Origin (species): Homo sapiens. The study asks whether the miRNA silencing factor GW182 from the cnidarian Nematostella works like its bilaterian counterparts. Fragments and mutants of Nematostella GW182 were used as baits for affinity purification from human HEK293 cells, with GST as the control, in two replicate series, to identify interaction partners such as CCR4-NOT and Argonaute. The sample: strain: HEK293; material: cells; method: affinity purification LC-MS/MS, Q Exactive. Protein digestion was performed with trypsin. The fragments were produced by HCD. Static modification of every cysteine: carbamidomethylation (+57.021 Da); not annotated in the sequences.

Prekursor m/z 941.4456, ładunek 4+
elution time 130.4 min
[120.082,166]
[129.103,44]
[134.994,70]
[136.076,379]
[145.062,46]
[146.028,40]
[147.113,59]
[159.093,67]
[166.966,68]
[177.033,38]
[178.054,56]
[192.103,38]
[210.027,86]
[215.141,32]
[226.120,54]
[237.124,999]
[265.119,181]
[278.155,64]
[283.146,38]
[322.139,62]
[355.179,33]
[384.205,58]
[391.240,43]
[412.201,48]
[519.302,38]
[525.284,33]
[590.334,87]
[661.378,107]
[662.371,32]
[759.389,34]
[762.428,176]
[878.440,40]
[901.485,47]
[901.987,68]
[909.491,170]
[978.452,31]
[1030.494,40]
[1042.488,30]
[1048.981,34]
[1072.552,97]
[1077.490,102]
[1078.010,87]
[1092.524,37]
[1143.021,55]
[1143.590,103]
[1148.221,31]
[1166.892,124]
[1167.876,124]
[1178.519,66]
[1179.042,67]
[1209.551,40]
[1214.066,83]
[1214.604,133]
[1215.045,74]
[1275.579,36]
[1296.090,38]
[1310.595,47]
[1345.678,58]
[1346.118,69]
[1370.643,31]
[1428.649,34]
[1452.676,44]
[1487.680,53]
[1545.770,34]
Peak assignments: 147.113: y1 +K | 278.155: y2 +M | 391.240: y3 +L | 519.302: y4 +Q | 590.334: y5 +A | 661.378: y6 +A | 762.428: y7 +T | 909.491: y8 +F | 1072.552: y9 +Y | 1143.590: y10 +A | 1214.604: y11 +A | 1345.678: y12 +M | 1370.643: y25++ | 1487.680: y27++ +AY | 1166.892: y32+++ | 265.119: b2 +TY | 322.139: b3 +G | 1209.551: b22++ | 1310.595: b24++ +MA | 1346.118: b25++ +A | 129.103: y1-H2O | 237.124: a2 | 226.120: internal GPA | 355.179: internal PAW | 412.201: internal GPAW | 120.082: imm. F | 136.076: imm. Y | 159.093: imm. W
First choice: TYGPAWIAYGHSFAVESEHDQAMAAYFTAAQLMK
Estimated probability: 0.90
Calculated monoisotopic mass: 3761.7283 Da | Precursor mass error: +6.6 ppm | Explained intensity: 65% | Bonds covered: 16 of 33 | Measured neutral mass: 3761.753 Da | Order not fixed by the main ion series: T1-Y2, P4-I7, A8-Y9, G10-A22